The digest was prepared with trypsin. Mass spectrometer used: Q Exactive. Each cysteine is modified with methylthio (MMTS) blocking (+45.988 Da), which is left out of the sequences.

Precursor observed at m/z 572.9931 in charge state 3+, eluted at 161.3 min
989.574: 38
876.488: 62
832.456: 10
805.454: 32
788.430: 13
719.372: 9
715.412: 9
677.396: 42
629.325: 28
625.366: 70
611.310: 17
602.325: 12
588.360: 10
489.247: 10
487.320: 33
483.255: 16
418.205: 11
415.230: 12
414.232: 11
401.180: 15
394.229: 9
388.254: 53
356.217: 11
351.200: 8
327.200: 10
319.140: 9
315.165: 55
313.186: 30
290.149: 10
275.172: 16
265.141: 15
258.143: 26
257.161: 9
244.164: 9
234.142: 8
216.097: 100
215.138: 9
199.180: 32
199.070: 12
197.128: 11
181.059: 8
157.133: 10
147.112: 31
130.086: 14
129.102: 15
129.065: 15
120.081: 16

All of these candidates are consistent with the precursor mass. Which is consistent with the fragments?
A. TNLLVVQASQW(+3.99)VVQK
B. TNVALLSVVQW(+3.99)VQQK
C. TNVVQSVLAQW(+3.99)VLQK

Choice C, TNVVQSVLAQW(+3.99)VLQK. Per candidate, the matched b and y ions number 3 for A, 4 for B and 13 for C.

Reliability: probable, 90%
Ion assignments:
216.097,b2
876.488,y7
315.165,b3
388.254,y3
677.396,y5
989.574,y8
487.320,y4
805.454,y6
147.112,y1
313.186,int(NVV)
629.325,b6
258.143,y2-NH3
611.310,b6-H2O
275.172,y2
129.102,y1-H2O
130.086,y1-NH3
788.430,y6-NH3
199.070,b2-NH3
414.232,b4
418.205,int(QW(+3.99)V)
327.200,int(VVQ)
290.149,int(W(+3.99)V)
489.247,int(AQW(+3.99)V)
257.161,y2-H2O
319.140,int(QW(+3.99))
244.164,y4^2+